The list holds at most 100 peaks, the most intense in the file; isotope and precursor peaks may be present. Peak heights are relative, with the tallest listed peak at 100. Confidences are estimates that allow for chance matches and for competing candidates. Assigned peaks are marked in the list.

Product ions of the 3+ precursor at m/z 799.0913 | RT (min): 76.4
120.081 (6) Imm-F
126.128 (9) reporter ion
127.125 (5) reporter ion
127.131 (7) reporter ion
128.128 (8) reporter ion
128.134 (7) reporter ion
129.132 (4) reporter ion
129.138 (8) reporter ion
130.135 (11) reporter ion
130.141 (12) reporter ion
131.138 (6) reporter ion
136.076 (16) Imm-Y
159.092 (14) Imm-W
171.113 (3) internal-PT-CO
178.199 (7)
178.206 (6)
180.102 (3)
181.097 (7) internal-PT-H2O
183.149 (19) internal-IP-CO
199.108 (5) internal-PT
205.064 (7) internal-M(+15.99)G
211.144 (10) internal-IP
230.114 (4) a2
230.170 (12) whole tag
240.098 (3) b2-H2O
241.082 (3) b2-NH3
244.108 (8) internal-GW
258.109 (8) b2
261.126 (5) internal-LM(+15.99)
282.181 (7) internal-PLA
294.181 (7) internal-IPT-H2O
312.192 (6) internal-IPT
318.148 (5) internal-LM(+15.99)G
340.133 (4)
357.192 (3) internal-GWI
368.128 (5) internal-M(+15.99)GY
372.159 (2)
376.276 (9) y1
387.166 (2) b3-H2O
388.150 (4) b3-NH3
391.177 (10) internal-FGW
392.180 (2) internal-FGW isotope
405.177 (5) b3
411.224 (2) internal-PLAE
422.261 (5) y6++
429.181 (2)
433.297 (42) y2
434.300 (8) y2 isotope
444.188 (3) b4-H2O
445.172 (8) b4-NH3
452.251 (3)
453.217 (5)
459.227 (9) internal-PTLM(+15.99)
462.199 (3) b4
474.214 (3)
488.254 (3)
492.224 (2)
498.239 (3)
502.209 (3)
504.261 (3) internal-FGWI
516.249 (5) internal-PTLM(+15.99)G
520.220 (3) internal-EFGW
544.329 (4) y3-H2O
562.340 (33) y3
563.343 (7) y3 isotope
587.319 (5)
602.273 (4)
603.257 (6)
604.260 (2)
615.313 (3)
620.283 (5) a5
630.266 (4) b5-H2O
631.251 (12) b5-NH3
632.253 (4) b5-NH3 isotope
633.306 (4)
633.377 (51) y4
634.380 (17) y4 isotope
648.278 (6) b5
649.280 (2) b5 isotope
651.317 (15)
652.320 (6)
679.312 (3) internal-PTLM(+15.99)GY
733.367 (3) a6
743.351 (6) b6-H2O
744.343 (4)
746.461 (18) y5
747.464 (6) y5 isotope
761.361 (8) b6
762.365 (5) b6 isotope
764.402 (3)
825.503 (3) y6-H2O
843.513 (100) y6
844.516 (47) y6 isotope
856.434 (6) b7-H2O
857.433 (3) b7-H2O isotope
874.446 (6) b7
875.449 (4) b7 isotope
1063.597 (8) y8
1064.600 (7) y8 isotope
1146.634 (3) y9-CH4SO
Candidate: QEFGWIIPTLM(+15.99)GYPLAEGK(+229.16) (0.95)
Modified residues: oxidation on M11 and a TMT 6/10/11-plex tag on K19
Chemical formula: C110[13C]4H172N23[15N]O30S
Error: +1.0 ppm
Matched intensity: 88%
Cleavages seen: 13 of 18
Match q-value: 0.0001
Observed mass: 2394.252 Da
Stretches of unproven order: Q1-E2, P8-M11, G12-Y13

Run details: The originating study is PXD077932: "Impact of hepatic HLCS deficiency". The biological material was derived from Mus musculus. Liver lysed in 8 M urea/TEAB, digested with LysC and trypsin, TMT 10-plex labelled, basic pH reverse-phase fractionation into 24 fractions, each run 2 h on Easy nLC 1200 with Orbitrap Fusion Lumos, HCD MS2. The sample: run type: fraction series; material: liver; genotype: Hlcs floxed; time: 24 h fasted; tmt mix: eGFP-injected control and iCre-injected Hlcs liver knockout; fraction: 8. Protease for the digest: trypsin. Spectra were acquired by HCD fragmentation; the instrument was Orbitrap Fusion Lumos.